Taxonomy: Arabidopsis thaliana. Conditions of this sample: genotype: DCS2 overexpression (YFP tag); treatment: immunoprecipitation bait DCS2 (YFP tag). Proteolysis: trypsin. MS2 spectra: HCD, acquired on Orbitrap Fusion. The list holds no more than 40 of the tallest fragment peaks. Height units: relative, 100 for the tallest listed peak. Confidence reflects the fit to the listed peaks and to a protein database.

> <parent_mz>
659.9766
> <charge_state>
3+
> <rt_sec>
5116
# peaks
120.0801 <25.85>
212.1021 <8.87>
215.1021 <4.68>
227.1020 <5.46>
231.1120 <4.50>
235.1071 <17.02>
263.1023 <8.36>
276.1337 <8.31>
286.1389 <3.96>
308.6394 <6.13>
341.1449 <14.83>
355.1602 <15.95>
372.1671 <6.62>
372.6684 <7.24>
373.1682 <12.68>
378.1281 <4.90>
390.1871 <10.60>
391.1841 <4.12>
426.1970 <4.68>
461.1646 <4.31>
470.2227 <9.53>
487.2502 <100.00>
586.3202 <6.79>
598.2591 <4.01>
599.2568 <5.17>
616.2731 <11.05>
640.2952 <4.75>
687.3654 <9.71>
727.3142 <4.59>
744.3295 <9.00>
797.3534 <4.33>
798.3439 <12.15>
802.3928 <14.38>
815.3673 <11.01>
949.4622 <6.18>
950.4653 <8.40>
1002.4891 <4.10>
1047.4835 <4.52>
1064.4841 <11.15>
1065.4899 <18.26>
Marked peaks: 487.2502 y4 | 120.0801 imm(F) | 235.1071 internal-DF-CO | 355.1602 internal-PEQ | 341.1449 internal-NPE | 802.3928 y7 | 373.1682 y3-NH3 | 798.3439 b7-NH3 | 1064.4841 y9 | 616.2731 b5 | 815.3673 b7 | 687.3654 y6 | 470.2227 y4-NH3 | 744.3295 b6 | 212.1021 internal-NP | 263.1023 internal-DF | 276.1337 b2 | 586.3202 y5 | 372.1671 b3-H2O | 949.4622 y8 | 227.1020 internal-PE | 378.1281 internal-DFD | 640.2952 internal-PEQAVD | 426.1970 internal-PEQA | 215.1021 internal-VD | 797.3534 b7-H2O | 598.2591 b5-H2O | 286.1389 internal-AVD
Best hit: QFNPEQAVDFDTVPNEK
Certainty: 0.99
Chemical formula: C87H128N22O31 | Monoisotopic mass: 1976.9116 Da | Mass error: -1.8 ppm | Intensity explained: 81% | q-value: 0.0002 | Measured neutral mass: 1976.908 Da